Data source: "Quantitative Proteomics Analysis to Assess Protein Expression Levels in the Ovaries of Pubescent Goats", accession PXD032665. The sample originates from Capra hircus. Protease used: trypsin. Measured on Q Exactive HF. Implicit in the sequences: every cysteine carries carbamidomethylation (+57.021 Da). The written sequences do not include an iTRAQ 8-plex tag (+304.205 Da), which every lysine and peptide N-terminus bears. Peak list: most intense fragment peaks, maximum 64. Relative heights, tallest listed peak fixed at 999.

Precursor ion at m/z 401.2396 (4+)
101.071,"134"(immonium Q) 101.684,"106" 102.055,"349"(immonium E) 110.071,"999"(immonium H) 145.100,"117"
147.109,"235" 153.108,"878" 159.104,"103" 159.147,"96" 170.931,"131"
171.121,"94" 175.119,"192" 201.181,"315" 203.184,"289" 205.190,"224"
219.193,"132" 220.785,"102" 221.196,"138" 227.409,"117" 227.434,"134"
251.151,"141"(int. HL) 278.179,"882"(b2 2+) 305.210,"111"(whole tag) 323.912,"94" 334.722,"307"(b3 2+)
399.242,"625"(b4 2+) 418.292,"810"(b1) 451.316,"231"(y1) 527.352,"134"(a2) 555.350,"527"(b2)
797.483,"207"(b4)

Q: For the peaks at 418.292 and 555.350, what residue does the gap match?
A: gap=137.058; residue=histidine (H); residue mass=137.059

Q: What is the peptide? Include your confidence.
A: IHLEPQEK - probable

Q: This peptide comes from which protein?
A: Sulfate transporter (SLC26A2, A0A452EBH9), residues 55 to 62; number of other genes with the same peptide: 1.

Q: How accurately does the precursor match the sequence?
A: Theory gives m/z 401.2422; the error is then -6.6 ppm.